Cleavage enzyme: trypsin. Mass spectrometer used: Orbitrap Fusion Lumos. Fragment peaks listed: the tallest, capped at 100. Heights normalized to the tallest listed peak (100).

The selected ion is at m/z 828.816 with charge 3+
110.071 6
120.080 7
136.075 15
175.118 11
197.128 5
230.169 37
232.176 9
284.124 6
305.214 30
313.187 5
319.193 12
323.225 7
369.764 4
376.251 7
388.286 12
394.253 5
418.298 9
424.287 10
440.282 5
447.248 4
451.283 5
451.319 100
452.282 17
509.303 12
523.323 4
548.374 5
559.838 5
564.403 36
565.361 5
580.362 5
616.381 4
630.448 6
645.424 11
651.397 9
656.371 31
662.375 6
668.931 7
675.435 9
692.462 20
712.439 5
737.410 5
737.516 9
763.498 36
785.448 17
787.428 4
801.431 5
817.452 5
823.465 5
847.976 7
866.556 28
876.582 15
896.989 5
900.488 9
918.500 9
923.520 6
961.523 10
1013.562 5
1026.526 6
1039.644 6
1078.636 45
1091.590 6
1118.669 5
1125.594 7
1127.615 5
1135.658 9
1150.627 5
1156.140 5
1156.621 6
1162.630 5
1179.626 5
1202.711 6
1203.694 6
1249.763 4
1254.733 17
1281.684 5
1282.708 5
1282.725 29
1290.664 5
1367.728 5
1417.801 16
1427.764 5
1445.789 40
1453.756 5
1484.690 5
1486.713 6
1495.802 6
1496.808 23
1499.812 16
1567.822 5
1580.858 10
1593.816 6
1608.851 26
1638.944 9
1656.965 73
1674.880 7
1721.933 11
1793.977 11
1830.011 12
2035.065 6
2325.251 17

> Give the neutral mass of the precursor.
2483.426 Da, calculated as (m/z − 1.00728) × 3.

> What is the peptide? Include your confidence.
1) (tmtpro)-K(tmtpro)EPDGFYYLAQIK(tmtpro) | 99%

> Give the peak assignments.
120.080 -> imm. F; 136.075 -> imm. Y; 305.214 -> whole tag; 313.187 -> int(LAQ); 451.319 -> y1; 564.403 -> y2; 675.435 -> y3-NH3; 692.462 -> y3; 737.516 -> b1; 763.498 -> y4; 801.431 -> y11-NH3^2+; 866.556 -> b2; 876.582 -> y5; 896.989 -> b10^2+; 1039.644 -> y6; 1078.636 -> b4; 1135.658 -> b5; 1202.711 -> y7; 1254.733 -> a6; 1282.725 -> b6; 1417.801 -> a7; 1445.789 -> b7; 1580.858 -> a8; 1608.851 -> b8; 1721.933 -> b9

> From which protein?
Uncharacterized protein C11orf16 homolog (D7h11orf16, Q9JJR6), residues 92 to 104.